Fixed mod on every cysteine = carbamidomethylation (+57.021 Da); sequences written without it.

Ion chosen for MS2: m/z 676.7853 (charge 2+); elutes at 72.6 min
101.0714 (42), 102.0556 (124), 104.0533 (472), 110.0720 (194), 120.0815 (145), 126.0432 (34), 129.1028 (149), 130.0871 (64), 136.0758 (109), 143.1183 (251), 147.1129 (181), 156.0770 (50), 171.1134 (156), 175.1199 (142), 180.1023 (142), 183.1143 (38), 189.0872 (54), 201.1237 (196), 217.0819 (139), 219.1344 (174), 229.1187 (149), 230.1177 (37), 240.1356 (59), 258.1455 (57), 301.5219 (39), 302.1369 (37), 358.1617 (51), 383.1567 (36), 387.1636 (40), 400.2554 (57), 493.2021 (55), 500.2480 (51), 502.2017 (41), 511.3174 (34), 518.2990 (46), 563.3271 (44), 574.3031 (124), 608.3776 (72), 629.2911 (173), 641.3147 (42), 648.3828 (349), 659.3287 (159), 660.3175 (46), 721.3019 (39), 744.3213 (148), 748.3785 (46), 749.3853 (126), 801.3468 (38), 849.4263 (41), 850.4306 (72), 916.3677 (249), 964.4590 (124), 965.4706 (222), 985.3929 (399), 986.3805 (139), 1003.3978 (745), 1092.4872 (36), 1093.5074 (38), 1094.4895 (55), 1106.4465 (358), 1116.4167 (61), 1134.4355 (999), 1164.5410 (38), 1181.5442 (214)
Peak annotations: b10 at 1134.44, b9 at 1003.40, Imm-M at 104.05, b9-H2O at 985.39, a10 at 1106.45, b8 at 916.37, y2-H2O at 201.12, y2 at 219.13, b5 at 629.29, int DI at 229.12, b6 at 744.32, b9-NH3 at 986.38, Imm-E at 102.06, b9-H2O^2+ at 493.20, b4 at 500.25, int DIE at 358.16, b9^2+ at 502.20, b3 at 387.16, b7 at 801.35
Call: RDDIEDGDSMIS
Probability: 99%
Molecular formula: C52H85N15O25S
Bonds covered: 8 of 11
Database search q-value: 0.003
Measured neutral mass: 1351.556 Da
Order not fixed by the main ion series: R1-D3, I11-S12

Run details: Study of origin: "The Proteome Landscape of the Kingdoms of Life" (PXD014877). The sample: organism: Gallus gallus; fraction: high-pH fraction 7. The sample was digested using trypsin. Fragmentation by HCD; spectra measured on Q Exactive.